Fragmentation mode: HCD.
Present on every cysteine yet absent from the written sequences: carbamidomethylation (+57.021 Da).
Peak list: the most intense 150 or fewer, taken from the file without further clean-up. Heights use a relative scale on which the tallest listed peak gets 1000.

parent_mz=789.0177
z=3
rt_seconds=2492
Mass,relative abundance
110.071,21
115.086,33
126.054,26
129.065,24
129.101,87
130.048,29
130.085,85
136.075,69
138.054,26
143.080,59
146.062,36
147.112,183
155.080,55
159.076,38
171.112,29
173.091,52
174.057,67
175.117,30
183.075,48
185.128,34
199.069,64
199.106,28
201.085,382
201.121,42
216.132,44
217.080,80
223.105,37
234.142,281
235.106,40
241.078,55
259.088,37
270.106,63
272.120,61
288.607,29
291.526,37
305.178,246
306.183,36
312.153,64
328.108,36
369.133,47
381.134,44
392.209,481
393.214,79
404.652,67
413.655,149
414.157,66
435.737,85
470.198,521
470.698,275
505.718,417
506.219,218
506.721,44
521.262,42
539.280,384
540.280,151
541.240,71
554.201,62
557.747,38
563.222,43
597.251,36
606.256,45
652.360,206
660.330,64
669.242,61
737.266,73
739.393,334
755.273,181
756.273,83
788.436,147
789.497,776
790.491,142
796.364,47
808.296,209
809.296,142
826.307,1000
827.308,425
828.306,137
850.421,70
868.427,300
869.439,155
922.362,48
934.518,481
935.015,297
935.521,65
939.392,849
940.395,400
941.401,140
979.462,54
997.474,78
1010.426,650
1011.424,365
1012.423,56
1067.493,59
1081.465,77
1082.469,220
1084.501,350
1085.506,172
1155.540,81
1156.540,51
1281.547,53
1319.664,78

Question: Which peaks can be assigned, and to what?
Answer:
110.071 imm(H)
115.086 AA-28 internal
129.101 y1-18
130.085 y1-17
143.080 AA internal
146.062 a1
147.112 y1
159.076 SA internal
173.091 AE-28 internal
174.057 b1
183.075 AE-18 internal
185.128 AL internal
199.069 SE-18 internal
201.085 AE internal
201.121 SL internal
216.132 y2-18
217.080 SE internal
234.142 y2
235.106 FS internal
241.078 EE-18 internal
259.088 EE internal
272.120 AAE internal
305.178 y3
306.183 y3 isotope
369.133 b6-18(2+)
392.209 y4
393.214 y4 isotope
404.652 b7-18(2+)
413.655 b7(2+)
414.157 b7(2+) isotope
470.198 b8(2+)
470.698 b8(2+) isotope
505.718 b9(2+)
506.219 b9(2+) isotope
506.721 b9(2+) 2nd isotope
521.262 y5-18
539.280 y5
540.280 y5 isotope
541.240 b10(2+)
554.201 b4
597.251 b11-17(2+)
652.360 y6
737.266 b6-18
739.393 y7
755.273 b6
756.273 b6 isotope
808.296 b7-18
809.296 b7-18 isotope
826.307 b7
827.308 b7 isotope
828.306 b7 2nd isotope
850.421 y8-18
868.427 y8
922.362 b8-17
939.392 b8
940.395 b8 isotope
941.401 b8 2nd isotope
979.462 y9-18
997.474 y9
1010.426 b9
1011.424 b9 isotope
1012.423 b9 2nd isotope
1067.493 y10-17
1081.465 b10
1084.501 y10
1085.506 y10 isotope
1155.540 y11
1156.540 y11 isotope
1281.547 b12

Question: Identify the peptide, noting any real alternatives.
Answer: [Acetyl]-MENHNSALAAEASEESLFSASK (99%)

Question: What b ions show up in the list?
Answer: b1, b4, b6, b7, b8, b9, b10 and b12.